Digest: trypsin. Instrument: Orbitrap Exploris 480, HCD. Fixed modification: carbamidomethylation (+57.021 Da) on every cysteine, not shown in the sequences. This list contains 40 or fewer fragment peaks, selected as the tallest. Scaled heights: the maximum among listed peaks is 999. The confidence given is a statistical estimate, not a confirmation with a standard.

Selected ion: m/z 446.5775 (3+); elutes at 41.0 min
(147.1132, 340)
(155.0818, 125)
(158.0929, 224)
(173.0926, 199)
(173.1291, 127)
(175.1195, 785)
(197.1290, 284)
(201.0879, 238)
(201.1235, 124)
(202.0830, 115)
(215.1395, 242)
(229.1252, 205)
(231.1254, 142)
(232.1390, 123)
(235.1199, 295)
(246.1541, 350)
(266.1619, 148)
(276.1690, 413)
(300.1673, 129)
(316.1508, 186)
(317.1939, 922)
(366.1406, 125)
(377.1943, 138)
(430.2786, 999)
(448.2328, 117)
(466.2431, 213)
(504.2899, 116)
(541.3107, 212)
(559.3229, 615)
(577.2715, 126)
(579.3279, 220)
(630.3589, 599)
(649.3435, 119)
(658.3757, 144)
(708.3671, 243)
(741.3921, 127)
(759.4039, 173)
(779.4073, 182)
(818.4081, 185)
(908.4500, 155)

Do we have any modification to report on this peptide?
No modifications to list.

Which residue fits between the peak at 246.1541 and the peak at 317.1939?
For a gap of 71.0398, the match is alanine (A), with residue mass 71.0371.

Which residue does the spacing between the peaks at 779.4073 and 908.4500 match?
Peak-to-peak difference 129.0427; matches glutamate (E), residue mass 129.0426.

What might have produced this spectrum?
- KHEALEAELAAR, high

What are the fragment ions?
158.0929 y1-NH3
173.0926 int. EA-CO
175.1195 y1
201.0879 int. EA
246.1541 y2
266.1619 b2
300.1673 y3-NH3
317.1939 y3
377.1943 b3-H2O
430.2786 y4
448.2328 b4-H2O
466.2431 b4
541.3107 y5-H2O
559.3229 y5
579.3279 b5
630.3589 y6
708.3671 b6
741.3921 y7-H2O
759.4039 y7
779.4073 b7
908.4500 b8